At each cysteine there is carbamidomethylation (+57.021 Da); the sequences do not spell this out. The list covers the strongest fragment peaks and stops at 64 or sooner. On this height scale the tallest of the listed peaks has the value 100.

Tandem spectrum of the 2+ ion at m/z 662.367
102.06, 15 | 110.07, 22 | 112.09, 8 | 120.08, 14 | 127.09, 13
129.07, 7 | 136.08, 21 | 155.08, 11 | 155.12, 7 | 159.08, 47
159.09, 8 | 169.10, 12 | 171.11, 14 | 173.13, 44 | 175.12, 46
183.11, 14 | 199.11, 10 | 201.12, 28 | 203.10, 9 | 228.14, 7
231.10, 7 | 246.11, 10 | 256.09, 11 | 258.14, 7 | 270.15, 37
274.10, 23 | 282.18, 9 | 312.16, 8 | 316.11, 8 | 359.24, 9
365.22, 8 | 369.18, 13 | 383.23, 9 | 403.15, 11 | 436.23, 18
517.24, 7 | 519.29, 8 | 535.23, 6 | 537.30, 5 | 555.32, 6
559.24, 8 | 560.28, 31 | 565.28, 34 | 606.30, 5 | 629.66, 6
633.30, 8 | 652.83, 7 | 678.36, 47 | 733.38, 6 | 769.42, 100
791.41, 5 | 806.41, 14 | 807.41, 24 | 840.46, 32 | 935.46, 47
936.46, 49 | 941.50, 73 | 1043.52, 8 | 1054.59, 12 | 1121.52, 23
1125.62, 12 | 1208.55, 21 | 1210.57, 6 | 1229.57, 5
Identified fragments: 112.09 = imm(R-NH3); 171.11 = a2; 175.12 = y1; 199.11 = b2; 270.15 = b3; 282.18 = internal PAL; 359.24 = y3; 365.22 = b4-H2O; 383.23 = b4; 519.29 = y10-NH3++; 537.30 = b6-H2O; 555.32 = b6; 769.42 = y7; 840.46 = y8; 941.50 = y9; 1054.59 = y10; 1125.62 = y11
Putative peptide: TPALTAPTPDIAR [confident]
Explained intensity: 34%
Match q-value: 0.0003
Residues whose order the peaks leave open: T1-P2, P7-D10, I11-A12

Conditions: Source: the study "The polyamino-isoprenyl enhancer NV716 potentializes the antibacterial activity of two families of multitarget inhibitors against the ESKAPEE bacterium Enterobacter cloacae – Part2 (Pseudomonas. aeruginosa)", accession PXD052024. The analysed material came from Pseudomonas aeruginosa BWHPSA046. The sample: strain: PAO1; material: total cell lysate; extract: streptavidin enrichment of desthiobiotin-clicked proteins. For digestion, trypsin was used. The instrument in this experiment was Q Exactive Plus. Multiply charged fragments may be listed at their singly charged m/z, since the data were charge-deconvoluted.